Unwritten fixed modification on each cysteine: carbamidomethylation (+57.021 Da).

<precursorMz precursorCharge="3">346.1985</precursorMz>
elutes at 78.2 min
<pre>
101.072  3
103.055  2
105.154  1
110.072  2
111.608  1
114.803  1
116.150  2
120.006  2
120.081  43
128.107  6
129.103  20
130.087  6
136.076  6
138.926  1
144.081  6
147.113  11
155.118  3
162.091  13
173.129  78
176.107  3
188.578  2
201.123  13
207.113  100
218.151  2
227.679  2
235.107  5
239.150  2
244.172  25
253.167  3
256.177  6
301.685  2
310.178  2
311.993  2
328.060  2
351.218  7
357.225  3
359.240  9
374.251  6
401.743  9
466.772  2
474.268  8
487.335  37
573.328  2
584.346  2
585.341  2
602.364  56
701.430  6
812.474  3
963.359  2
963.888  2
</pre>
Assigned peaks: y1 at 147.113; y2 at 218.151; y3 at 374.251; y4 at 487.335; y4++ at 244.172; y5 at 602.364; y5++ at 301.685; y6 at 701.430; y6++ at 351.218; y7++ at 401.743; b2 at 235.107; y1-H2O at 129.103; y1-NH3 at 130.087; y2-NH3 at 201.123; y3-NH3 at 357.225; y5-H2O at 584.346; y5-NH3 at 585.341; a2 at 207.113; immonium F at 120.081
Peptide: SFTVDIRAK
Match probability: 99%
Formula: C46H77N13O14
Matched intensity: 67%
Bonds covered: 7 of 8
Protein's organism: Homo sapiens
Observed mass: 1035.574 Da
Residues whose order the peaks leave open: S1-F2

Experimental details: This sample is of Homo sapiens origin. The sample: method: Q Exactive, LC-MS/MS. Cleaved with trypsin. Fragmentation technique: HCD.